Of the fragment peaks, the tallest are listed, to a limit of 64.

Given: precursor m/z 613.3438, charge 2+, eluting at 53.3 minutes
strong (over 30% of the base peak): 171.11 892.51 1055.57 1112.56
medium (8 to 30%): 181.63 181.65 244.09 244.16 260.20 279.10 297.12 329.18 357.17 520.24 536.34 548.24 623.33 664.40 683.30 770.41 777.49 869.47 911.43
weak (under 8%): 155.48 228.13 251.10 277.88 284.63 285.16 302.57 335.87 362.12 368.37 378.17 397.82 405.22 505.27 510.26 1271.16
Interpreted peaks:
y8	1055.57
y7	892.51
b2	171.11
y6	777.49
internal YDLQ	520.24
y5	664.40
y2	260.20
y4	536.34
internal DLQ	357.17
Interpretation: AVYDLQYILK [99%]
Modifications: none; Calculated monoisotopic mass: 1224.6754 Da; Matched intensity: 44%; Cleavages seen: 6 of 9; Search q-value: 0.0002; Source protein: Vacuolar calcium ion transporter (VCX1, Q99385); Residues: 27-36; Taxon: Saccharomyces cerevisiae; Peptide ends: one end was not made by the enzyme

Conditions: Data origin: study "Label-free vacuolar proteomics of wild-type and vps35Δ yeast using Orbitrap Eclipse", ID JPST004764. The sample analysed here came from Saccharomyces cerevisiae. Sample conditions: strain: BY4741; material: isolated vacuoles; genotype: wild type; time: stationary phase. Digest: trypsin. Peptides were fragmented with HCD and the spectra were recorded on Orbitrap Eclipse.